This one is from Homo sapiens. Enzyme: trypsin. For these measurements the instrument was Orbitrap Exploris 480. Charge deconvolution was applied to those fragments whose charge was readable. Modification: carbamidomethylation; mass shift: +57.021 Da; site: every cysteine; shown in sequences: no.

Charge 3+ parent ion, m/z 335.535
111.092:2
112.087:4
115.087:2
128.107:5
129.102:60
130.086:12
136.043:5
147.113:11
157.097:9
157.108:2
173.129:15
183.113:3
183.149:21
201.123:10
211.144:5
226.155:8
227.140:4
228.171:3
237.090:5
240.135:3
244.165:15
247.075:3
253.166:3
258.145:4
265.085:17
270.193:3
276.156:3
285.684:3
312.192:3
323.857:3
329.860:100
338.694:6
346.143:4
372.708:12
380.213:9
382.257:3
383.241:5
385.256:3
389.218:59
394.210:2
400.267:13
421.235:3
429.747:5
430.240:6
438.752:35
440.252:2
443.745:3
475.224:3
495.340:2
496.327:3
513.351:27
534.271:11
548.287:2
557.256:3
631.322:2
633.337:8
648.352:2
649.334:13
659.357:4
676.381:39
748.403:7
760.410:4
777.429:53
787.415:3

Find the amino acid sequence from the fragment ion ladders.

At charge 3+, a precursor m/z of 335.535 gives a neutral mass of 1003.583 Da.

y series read C-terminus first; origin at water plus a proton (19.018):
y1 147.113: +128.095 = K
y2 244.165: +97.052 = P
y3 400.267: +156.102 = R
y4 513.351: +113.084 = L/I
y5 676.381: +163.030 = M(+31.99)
y6 777.429: +101.048 = T
The gap from the last y ion to the whole peptide (MH+) is 227.16, which corresponds to possibly K + V

The steps fix <227.16>TM[Dioxidation]LRPK, where a mass stands for residues that they leave open. Any L could be I.

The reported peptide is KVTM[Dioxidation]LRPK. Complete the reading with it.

227.16 = KV (calculated 227.163)
The whole peptide comes to 1003.585 Da, against 1003.583 measured.

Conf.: 0.90
Peak identities: 147.113 y1, 244.165 y2, 400.267 y3, 513.351 y4, 676.381 y5, 338.694 y5++, 777.429 y6, 389.218 y6++, 438.752 y7++, 228.171 b2, 429.747 b7++, 129.102 y1-H2O, 130.086 y1-NH3, 226.155 y2-H2O, 227.140 y2-NH3, 382.257 y3-H2O, 383.241 y3-NH3, 495.340 y4-H2O, 496.327 y4-NH3, 659.357 y5-NH3, 760.410 y6-NH3, 380.213 y6-H2O++, 430.240 y7-NH3++, 211.144 b2-NH3, 312.192 b3-NH3, 475.224 b4-NH3, 372.708 b6-NH3++, 421.235 b7-NH3++, 329.860 p-NH3+++, 173.129 int. VT-CO, 183.113 int. VT-H2O, 201.123 int. VT, 237.090 int. TM[Dioxidation]-CO, 247.075 int. TM[Dioxidation]-H2O, 265.085 int. TM[Dioxidation], 270.193 int. LR, 534.271 int. TM[Dioxidation]LR, 112.087 imm R-NH3